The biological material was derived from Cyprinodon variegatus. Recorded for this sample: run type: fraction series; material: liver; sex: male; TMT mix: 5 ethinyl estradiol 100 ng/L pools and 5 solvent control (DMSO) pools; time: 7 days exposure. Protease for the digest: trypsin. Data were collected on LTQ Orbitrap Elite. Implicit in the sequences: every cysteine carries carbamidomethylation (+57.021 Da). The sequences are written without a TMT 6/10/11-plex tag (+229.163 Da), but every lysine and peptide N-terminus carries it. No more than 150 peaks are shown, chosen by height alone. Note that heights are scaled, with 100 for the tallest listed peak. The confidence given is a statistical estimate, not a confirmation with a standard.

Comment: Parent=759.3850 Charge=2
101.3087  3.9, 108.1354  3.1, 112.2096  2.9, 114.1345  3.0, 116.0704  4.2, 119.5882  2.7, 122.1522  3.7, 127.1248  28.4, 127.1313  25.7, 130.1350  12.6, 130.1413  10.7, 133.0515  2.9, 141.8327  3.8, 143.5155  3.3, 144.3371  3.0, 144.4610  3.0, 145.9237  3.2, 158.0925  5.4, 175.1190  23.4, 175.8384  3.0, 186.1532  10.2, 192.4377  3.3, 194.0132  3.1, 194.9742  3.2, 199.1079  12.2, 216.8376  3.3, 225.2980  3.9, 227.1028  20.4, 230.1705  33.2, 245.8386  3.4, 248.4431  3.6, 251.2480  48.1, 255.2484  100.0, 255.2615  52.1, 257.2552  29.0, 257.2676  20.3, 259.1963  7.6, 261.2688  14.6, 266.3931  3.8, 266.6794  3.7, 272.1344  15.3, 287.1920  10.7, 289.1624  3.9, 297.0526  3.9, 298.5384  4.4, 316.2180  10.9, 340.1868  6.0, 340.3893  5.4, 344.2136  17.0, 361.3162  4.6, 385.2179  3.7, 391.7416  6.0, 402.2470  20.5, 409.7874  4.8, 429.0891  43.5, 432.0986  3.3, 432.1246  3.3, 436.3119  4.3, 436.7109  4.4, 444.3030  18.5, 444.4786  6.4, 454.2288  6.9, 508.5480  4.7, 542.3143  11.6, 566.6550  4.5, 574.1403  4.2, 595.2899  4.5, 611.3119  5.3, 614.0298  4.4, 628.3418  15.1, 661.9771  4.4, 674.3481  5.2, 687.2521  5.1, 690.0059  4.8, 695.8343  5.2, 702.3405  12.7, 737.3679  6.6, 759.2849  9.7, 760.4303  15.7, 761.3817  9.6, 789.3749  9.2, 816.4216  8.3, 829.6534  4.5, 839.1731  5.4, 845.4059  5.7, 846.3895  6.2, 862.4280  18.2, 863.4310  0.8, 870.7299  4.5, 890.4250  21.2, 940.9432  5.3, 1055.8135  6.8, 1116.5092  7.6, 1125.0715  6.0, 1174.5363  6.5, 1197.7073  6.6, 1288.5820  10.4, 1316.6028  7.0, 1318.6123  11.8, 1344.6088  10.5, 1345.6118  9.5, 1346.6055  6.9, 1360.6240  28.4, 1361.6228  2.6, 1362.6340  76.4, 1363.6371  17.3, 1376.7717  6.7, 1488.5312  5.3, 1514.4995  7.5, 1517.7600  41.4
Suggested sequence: GGPTCSTPELNR (firm, 99%)
Modified residues: only the fixed ones | Molecular formula: C59[13C]4H105N18[15N]O22S | Calculated mass: 1516.7507 Da | Precursor error: +3.1 ppm | Backbone bonds with an ion: 9 of 11 | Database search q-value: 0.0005 | From protein: Dihydroxyacetone phosphate acyltransferase-like (A0A3Q2EI18) | Location: 46-57 | Protein's organism: Cyprinodon variegatus | Neutral mass: 1516.755 Da | Order not fixed by the main ion series: P3-T4, P8-E9
What each peak is:
- 1517.7600: precursor+
- 230.1705: cleaved tag
- 127.1248: reporter
- 127.1313: reporter
- 175.1190: y1+
- 890.4250: b7+
- 402.2470: y3+
- 862.4280: a7+
- 344.2136: b2+
- 272.1344: y2-NH3+
- 628.3418: y5+
- 702.3405: b5+
- 130.1350: reporter
- 542.3143: b4+
- 316.2180: a2+
- 287.1920: b1+
- 130.1413: reporter
- 761.3817: a6+
- 789.3749: b6+
- 816.4216: y7+
- 259.1963: a1+
- 158.0925: y1-NH3+
- 611.3119: y5-NH3+
- 674.3481: a5+
- 289.1624: y2+
- 385.2179: y3-NH3+
- 863.4310: a7+ M+1